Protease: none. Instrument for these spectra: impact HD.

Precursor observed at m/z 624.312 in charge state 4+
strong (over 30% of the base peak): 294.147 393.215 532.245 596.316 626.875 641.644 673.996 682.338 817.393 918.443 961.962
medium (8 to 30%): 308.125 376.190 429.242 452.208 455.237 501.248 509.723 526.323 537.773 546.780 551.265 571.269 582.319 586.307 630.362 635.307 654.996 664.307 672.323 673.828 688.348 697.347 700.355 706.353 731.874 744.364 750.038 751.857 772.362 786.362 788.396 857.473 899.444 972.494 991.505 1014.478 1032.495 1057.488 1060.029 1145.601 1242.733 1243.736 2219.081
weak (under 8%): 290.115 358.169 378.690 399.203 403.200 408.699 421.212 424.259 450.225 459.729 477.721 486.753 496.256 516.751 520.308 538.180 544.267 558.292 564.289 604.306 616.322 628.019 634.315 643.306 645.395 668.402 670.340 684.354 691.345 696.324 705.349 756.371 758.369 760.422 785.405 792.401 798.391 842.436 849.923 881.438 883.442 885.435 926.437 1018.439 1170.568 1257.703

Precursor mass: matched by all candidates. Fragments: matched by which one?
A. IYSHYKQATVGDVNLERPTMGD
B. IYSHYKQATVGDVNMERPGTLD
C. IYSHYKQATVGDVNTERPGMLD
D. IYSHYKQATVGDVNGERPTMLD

Best fit: C
Totals of matched b and y ions: 14 for A, 15 for B, 19 for C and 16 for D.

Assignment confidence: confident
Matched peaks:
532.245: y5+
688.348: y6+
817.393: y7+
918.443: y8+
459.729: y8++
1032.495: y9+
516.751: y9++
501.248: b4+
664.307: b5+
792.401: b6+
991.505: b8+
496.256: b8++
546.780: b9++
596.316: b10++
682.338: b12++
731.874: b13++
654.996: b17+++
706.353: b19+++
750.038: b20+++
670.340: y6-H2O+
1014.478: y9-H2O+
643.306: y12-H2O++
537.773: b9-H2O++
616.322: b11-NH3++
673.828: b12-NH3++